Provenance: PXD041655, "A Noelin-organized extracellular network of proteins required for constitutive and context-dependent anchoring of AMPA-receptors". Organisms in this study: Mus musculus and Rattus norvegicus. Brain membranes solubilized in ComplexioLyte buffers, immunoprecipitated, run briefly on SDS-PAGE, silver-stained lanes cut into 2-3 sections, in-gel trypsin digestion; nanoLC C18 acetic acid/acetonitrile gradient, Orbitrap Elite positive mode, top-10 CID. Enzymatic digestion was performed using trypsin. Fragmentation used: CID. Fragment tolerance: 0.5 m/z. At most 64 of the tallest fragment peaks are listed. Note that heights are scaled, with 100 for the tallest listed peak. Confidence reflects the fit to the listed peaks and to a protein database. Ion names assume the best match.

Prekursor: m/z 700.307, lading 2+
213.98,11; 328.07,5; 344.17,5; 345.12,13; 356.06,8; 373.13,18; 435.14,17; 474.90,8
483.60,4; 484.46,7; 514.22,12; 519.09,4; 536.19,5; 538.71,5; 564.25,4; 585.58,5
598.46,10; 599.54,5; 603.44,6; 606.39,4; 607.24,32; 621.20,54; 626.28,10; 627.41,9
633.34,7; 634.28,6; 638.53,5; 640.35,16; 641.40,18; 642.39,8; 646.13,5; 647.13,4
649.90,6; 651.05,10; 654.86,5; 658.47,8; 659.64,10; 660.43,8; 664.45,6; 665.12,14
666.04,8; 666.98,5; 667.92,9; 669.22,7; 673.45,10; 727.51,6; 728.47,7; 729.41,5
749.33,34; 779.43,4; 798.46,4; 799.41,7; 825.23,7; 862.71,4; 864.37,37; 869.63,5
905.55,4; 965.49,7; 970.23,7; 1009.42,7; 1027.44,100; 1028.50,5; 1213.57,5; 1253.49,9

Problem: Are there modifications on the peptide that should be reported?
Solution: Yes. On the peptide: carbamidomethylation on C8.

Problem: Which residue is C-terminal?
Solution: Lysine [K].

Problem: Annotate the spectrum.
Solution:
y9	1027.44
y6	621.20
y8	864.37
y7	749.33
y10++	607.24
b2	373.13
y4	435.14
a2	345.12
y9++	514.22
b4	651.05
y10-H2O++	598.46
b10	1253.49
b7	965.49
y9-H2O	1009.42
b4-H2O	633.34
y9 iso1	1028.50
b3	536.19
y10	1213.57
y5	564.25
b5	779.43

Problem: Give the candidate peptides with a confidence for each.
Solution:
#1 WWYDKGEC[+57.0215]GAK, secure, 99%